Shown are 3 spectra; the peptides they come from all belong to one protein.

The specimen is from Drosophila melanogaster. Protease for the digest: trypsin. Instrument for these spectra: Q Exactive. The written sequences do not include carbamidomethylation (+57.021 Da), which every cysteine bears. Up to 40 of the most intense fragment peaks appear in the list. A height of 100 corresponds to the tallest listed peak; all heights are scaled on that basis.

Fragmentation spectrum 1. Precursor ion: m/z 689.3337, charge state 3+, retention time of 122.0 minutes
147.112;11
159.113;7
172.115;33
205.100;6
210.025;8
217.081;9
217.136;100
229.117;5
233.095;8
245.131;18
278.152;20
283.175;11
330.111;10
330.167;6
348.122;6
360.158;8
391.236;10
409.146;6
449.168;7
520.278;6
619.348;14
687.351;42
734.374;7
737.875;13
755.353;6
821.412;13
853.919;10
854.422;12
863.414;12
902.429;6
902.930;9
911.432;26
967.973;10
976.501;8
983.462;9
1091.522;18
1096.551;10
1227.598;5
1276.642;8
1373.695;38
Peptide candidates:
1) MLDTMTPGKDIEDVEIMK (near certain)
Peaks accounted for:
147.112: y1
278.152: y2
391.236: y3
520.278: y4
619.348: y5
734.374: y6
863.414: y7
976.501: y8
1091.522: y9
1276.642: y11
1373.695: y12
687.351: y12++
737.875: y13++
853.919: y15++
911.432: y16++
967.973: y17++
245.131: b2
360.158: b3
902.429: y16-H2O++
217.136: a2
205.100: internal TM-CO
217.081: internal DT
229.117: internal LD
233.095: internal TM
283.175: internal PGK
330.111: internal DTM-H2O
330.167: internal LDT
348.122: internal DTM
449.168: internal DTMT
854.422: y15++ 13C
902.930: y16-H2O++ 13C

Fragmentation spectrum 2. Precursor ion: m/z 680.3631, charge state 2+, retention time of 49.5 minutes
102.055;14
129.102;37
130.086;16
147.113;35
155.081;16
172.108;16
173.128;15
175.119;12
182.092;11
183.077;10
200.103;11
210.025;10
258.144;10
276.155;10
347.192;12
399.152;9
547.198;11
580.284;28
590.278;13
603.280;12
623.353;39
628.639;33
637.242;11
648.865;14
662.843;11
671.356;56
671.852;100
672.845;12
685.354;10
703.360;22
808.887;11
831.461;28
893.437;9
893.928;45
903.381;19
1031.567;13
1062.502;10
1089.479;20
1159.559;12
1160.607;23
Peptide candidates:
1) QAESLKLNEAEK (very likely)
Peaks accounted for:
147.113: y1
276.155: y2
347.192: y3
590.278: y5
703.360: y6
831.461: y7
1031.567: y9
1160.607: y10
200.103: b2
129.102: y1-H2O
130.086: y1-NH3
258.144: y2-H2O
685.354: y6-H2O
182.092: b2-H2O
183.077: b2-NH3
399.152: b4-NH3
172.108: a2
671.356: prec-H2O++
671.852: prec-NH3++
102.055: E immonium

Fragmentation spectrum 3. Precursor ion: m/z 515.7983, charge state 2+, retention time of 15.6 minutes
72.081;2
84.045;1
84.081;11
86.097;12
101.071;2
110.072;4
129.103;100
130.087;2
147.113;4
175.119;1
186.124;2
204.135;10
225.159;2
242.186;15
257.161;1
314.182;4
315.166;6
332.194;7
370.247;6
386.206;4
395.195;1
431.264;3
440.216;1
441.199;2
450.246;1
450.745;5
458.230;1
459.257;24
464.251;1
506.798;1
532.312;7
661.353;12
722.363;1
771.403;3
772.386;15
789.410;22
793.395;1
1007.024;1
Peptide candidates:
1) LKQETVQGK (near certain)
Peaks accounted for:
147.113: y1
204.135: y2
332.194: y3
431.264: y4
532.312: y5
661.353: y6
789.410: y7
459.257: y8++
242.186: b2
370.247: b3
129.103: y1-H2O
130.087: y1-NH3
186.124: y2-H2O
314.182: y3-H2O
315.166: y3-NH3
771.403: y7-H2O
772.386: y7-NH3
386.206: y7-H2O++
450.246: y8-H2O++
450.745: y8-NH3++
225.159: b2-NH3
506.798: prec-H2O++
257.161: internal KQ
72.081: V immonium
84.045: E-H2O immonium
84.081: K-NH3 immonium
86.097: L/I immonium
101.071: Q immonium

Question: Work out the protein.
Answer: Spectrin beta chain (beta-Spec, Q00963).